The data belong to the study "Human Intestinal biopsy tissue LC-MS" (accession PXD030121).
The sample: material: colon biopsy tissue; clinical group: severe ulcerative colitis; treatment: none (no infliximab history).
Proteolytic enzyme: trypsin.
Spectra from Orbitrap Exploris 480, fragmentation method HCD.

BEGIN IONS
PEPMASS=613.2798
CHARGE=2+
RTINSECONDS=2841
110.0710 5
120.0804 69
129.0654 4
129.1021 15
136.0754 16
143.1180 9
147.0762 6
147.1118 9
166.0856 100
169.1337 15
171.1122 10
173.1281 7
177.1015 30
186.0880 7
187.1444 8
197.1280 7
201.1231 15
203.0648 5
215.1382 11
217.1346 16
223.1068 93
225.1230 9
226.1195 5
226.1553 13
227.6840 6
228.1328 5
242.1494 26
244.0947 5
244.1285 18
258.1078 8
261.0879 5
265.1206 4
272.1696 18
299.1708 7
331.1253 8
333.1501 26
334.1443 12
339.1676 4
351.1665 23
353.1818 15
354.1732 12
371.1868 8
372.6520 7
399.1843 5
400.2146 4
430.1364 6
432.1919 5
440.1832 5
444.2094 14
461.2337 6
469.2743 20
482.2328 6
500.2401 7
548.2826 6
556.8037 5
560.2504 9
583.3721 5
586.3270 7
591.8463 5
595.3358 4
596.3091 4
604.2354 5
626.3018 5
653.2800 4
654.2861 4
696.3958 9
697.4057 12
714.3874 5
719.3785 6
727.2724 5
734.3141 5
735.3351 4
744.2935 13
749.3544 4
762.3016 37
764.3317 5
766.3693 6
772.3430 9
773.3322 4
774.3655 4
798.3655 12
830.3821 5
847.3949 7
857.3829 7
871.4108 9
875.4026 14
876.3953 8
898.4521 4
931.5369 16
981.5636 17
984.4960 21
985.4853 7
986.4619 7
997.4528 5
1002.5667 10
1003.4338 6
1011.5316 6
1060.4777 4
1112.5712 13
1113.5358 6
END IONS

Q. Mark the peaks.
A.
166.0856 y1 +F
223.1068 y2 +G
351.1665 y3 +Q
201.1231 b2 +LS
444.2094 b4 +DQ
604.2354 b5 +C[Carbamidomethyl]
762.3016 b7 +TG
875.4026 b8 +L
1003.4338 b9 +Q
1060.4777 b10 +G
334.1443 y3-NH3
764.3317 y7-H2O
744.2935 b7-H2O
857.3829 b8-H2O
173.1281 a2
734.3141 a7
847.3949 a8
299.1708 int GLQ
331.1253 int SDQ
432.1919 int C[Carbamidomethyl]TGL
120.0804 imm(F)

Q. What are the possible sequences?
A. LSDQC[Carbamidomethyl]TGLQGF (prob. 0.99)

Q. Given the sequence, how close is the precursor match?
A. Taking 613.2795 as the calculated m/z, the error equals +0.5 ppm.

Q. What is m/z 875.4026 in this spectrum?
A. m/z 875.4026 corresponds to b8, i.e. the first 8 residues (LSDQCTGL), charge 1+.